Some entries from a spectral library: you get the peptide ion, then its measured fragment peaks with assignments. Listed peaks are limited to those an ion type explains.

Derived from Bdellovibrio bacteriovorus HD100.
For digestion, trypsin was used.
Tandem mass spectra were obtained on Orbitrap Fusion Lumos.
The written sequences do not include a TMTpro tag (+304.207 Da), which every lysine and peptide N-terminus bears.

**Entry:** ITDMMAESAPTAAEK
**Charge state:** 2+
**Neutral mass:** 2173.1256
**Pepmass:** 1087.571
| mass | norm. int. | Ion |
| ----- | ----- | ----- |
| 305.213 | 16.6 | whole tag |
| 390.303 | 19.2 | a1 |
| 418.298 | 47.8 | b1 |
| 451.319 | 48.2 | y1 |
| 519.347 | 10.5 | b2 |
| 580.362 | 28.7 | y2 |
| 634.374 | 40.3 | b3 |
| 651.399 | 21.9 | y3 |
| 722.436 | 15.1 | y4 |
| 765.411 | 30.3 | b4 |
| 868.455 | 8.6 | a5 |
| 896.451 | 41.7 | b5 |
| 920.535 | 100.0 | y6 |
| 967.486 | 27.0 | b6 |
| 991.572 | 18.3 | y7 |
| 1078.598 | 31.7 | y8 |
| 1096.528 | 26.9 | b7 |
| 1165.552 | 14.3 | b8-H2O |
| 1183.563 | 32.9 | b8 |
| 1207.649 | 14.6 | y9 |
| 1236.589 | 37.9 | b9-H2O |
| 1254.598 | 31.9 | b9 |
| 1278.687 | 17.9 | y10 |
| 1409.730 | 6.7 | y11 |
| 1540.763 | 8.0 | y12 |
| 1756.834 | 9.6 | y14 |
Confidence: 99%